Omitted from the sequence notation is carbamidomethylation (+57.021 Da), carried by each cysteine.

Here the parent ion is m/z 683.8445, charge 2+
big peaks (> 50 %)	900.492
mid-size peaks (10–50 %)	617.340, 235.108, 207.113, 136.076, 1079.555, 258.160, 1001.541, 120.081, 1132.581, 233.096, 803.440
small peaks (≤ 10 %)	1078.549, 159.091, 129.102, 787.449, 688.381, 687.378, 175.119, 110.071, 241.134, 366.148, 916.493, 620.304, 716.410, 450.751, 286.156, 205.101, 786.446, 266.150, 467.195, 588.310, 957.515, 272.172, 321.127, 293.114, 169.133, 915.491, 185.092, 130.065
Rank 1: AYMTPSVPTFPR [99%]
Elemental formula: C63H95N15O17S
Error: -0.5 ppm
Matched intensity: 68%
Precursor neutral mass: 1365.674 Da
Order taken from the database: A1-Y2, P8-F10
Assignments:
120.08: imm. F
136.08: imm. Y
175.12: y1
185.09: int. PS
205.10: int. MT-CO
207.11: a2
233.10: int. MT
235.11: b2
272.17: y2
366.15: b3
450.75: y8++
467.20: b4
617.34: y5
716.41: y6
803.44: y7
900.49: y8
1001.54: y9
1132.58: y10
Likely also present: WVYEVVAENVR (2+), giving b2 286.16, y5 588.31, y6 687.38, y7 786.45, y8 915.49, y9 1078.55

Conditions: The protease used was trypsin. MS/MS on Orbitrap Exploris 480, fragmentation by HCD.